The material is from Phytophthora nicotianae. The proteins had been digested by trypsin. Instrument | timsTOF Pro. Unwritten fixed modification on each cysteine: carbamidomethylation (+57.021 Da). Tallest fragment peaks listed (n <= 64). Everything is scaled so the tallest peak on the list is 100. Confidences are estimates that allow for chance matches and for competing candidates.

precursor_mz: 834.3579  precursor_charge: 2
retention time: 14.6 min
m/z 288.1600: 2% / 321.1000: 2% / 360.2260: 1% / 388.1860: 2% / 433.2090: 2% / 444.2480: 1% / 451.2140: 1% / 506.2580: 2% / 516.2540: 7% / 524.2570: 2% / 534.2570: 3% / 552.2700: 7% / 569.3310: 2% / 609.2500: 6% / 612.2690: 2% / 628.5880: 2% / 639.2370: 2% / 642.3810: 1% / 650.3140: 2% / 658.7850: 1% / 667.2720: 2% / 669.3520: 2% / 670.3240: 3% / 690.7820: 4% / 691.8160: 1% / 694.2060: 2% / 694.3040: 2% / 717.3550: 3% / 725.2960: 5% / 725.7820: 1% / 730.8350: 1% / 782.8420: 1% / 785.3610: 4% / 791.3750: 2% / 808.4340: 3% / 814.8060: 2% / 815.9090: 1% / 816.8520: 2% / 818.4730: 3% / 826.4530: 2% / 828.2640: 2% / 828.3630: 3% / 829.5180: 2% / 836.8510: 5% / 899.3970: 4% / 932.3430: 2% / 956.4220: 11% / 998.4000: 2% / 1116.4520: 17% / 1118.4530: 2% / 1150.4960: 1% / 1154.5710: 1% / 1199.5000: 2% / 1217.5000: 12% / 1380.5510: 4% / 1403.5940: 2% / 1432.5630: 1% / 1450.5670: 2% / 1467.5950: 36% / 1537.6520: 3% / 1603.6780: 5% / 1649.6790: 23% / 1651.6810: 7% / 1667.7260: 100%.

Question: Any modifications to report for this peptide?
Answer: Yes, oxidation on M11.

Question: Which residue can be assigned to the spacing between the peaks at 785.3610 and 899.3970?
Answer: Measured gap 114.0360 versus residue mass 114.0429: a match to asparagine (N).

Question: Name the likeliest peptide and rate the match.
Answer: SISYTCGNDYM[Oxidation]AAAK
Certainty: very strong

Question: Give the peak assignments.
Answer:
ion	m/z
y4	360.2260
y6	670.3240
y7	785.3610
y8	899.3970
y9	956.4220
y10	1116.4520
y11	1217.5000
y11(2+)	609.2500
y12	1380.5510
y12(2+)	690.7820
y13	1467.5950
b3	288.1600
b4	451.2140
b5	552.2700
b9	998.4000
b13	1450.5670
y11-18	1199.5000
y12-64(2+)	658.7850
y13-64	1403.5940
y13-18(2+)	725.2960
y13-17(2+)	725.7820
b4-18	433.2090
b5-18	534.2570
b13-18	1432.5630

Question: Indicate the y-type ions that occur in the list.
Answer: y4, y6, y7, y8, y9, y10, y11, y12 and y13.